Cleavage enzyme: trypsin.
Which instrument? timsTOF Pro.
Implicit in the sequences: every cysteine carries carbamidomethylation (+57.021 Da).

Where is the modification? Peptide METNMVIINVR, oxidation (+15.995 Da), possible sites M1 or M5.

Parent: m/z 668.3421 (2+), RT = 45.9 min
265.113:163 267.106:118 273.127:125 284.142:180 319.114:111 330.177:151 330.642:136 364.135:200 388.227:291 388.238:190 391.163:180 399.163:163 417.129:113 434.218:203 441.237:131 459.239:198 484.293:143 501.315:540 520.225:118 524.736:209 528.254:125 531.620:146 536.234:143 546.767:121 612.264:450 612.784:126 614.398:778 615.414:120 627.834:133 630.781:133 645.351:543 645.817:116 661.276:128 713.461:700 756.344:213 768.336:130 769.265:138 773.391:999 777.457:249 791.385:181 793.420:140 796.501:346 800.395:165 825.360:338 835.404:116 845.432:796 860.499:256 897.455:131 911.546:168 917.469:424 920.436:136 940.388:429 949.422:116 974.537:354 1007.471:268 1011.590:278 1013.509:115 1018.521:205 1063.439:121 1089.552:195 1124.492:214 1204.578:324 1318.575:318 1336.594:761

A modification at M5 accounts for y7 at 860.499 and y8 at 974.537, whereas one at M1 does not. The modified site is M5, giving METNM(ox)VIINVR.

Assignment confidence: firm
Matched peaks:
388.227	y3
501.315	y4
614.398	y5
713.461	y6
860.499	y7
974.537	y8
484.293	y4-NH3
796.501	y7-CH4SO
1011.590	y9-CH4SO